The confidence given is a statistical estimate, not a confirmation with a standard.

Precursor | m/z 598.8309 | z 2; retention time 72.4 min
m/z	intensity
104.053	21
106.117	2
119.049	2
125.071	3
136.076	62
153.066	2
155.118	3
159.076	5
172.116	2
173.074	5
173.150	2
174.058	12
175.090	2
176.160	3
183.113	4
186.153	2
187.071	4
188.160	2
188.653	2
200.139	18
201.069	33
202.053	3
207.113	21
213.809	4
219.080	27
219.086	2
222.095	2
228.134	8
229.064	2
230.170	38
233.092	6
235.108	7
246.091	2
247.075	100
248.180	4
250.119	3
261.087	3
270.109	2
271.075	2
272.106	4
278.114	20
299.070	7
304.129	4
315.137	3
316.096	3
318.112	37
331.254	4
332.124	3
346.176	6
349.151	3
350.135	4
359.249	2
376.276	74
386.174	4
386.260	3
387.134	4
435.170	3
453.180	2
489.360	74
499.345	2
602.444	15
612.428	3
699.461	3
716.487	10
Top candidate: MDAYNIIK(tmt)
ID confidence: 99%
Explained intensity: 77%
Cleavages seen: 6 of 7
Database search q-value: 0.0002
Order not fixed by the main ion series: M1-D2
Labelled peaks:
mz,ion
104.053,Imm-M
136.076,Imm-Y
159.076,internal-DA-CO
187.071,internal-DA
200.139,internal-NI-CO
207.113,internal-AY-CO
219.080,a2
228.134,internal-NI
229.064,b2-H2O
230.170,cleaved tag
235.108,internal-AY
247.075,b2
250.119,internal-YN-CO
278.114,internal-YN
318.112,b3
349.151,internal-AYN
350.135,internal-DAY
359.249,y1-NH3
376.276,y1
489.360,y2
602.444,y3
699.461,y4-NH3
716.487,y4

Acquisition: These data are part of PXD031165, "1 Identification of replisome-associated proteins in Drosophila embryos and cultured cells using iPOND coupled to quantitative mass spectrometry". The sample derives from Drosophila melanogaster. Sample details: material: whole embryos; time: 3-5 h after egg laying (post-MZT); extract: iPOND streptavidin pull-down of EdU-labelled nascent chromatin; multiplexed conditions: EdU pulse and thymidine chase replicates. Proteins were cut into peptides with trypsin. Fragmented using HCD.